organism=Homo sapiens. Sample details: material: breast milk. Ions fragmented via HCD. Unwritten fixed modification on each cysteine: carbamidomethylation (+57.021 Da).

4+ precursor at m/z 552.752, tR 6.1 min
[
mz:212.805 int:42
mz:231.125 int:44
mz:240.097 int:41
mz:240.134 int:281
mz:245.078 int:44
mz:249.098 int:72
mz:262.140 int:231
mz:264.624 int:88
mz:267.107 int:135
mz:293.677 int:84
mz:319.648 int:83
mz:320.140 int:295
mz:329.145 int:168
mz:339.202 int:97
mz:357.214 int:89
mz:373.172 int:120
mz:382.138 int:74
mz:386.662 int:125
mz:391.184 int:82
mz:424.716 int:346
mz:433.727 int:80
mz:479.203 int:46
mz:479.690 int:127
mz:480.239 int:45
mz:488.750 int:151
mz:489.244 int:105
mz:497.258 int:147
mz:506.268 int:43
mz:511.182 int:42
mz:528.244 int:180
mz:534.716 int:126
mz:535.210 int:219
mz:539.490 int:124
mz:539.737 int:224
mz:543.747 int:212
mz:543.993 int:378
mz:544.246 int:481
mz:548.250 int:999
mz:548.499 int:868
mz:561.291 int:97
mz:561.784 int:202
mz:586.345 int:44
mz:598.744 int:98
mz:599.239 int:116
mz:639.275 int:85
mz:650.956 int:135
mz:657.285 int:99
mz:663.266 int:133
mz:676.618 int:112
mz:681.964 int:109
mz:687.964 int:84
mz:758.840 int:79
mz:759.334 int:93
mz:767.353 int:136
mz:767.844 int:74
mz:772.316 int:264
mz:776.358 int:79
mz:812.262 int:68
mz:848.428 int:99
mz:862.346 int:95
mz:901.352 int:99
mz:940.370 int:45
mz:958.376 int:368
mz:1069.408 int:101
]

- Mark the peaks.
  parent-H2O++++	548.25
parent-NH3++++	548.50
y_8	958.38
b_7-H2O++	424.72
y_5-H2O++	320.14
b_2-H2O	240.13
y_6	772.32
y_2	262.14
y_9-NH3++	535.21
b_9++	561.78
y_4	528.24
y_5++	329.15
b_8-H2O++	488.75
b_13-H2O++	767.35
HE internal	267.11
y_16+++	650.96
y_11-NH3++	663.27
y_8++	479.69
y_9-H2O++	534.72
y_6++	386.66
y_3-H2O	373.17
y_10-NH3++	599.24
b_8-NH3++	489.24
y_9-NH3	1069.41
b_7-H2O	848.43
y_5	657.29
y_7	901.35
y_10-H2O++	598.74
b_3-H2O	339.20
y_14++	862.35
b_3	357.21
y_4++	264.62
y_5-H2O	639.28
b_17+++	687.96
y_3	391.18
b_7++	433.73
b_13++	776.36
HED internal	382.14
b_13-NH3++	767.84
HE-H2O internal	249.10
y_8-H2O	940.37
ED internal	245.08
EDEH internal	511.18

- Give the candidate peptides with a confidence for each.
  EKVKHEDQQQGEDEHQ(deam)DK (confident)